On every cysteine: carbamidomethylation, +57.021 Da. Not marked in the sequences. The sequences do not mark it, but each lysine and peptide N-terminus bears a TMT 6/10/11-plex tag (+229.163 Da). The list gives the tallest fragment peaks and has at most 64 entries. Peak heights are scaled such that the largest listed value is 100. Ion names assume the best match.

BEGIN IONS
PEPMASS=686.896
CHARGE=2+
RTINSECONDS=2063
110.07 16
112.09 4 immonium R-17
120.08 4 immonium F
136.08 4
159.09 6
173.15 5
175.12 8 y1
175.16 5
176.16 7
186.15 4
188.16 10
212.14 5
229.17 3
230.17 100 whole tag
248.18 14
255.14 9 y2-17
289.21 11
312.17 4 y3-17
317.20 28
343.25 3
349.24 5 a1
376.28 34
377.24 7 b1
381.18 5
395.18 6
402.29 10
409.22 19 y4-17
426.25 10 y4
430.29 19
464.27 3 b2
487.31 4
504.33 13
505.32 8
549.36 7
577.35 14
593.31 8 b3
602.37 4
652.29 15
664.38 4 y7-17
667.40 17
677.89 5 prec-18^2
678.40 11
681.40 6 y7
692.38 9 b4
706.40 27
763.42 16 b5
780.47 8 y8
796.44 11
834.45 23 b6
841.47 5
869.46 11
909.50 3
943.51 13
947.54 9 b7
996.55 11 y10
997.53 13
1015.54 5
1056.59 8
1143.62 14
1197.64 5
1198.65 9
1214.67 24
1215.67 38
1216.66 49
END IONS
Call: FSEVAALPGPR [99%]
Modifications: only the fixed ones; Monoisotopic mass: 1371.7713 Da; Bonds covered: 8 of 10; Protein match: Perilipin-1 (PLIN1, O60240); Protein positions: 319-329; Order not fixed by the main ion series: P8-P10

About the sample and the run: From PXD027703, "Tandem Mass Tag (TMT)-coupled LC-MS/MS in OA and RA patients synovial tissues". Taxon: Homo sapiens. Experimental condition: run type: fraction series; material: synovial tissue; mixed groups: rheumatoid arthritis pools and osteoarthritis pools; extract: high pH reversed-phase peptide fraction. Cleaved with trypsin. Which instrument and fragmentation? Q Exactive and HCD.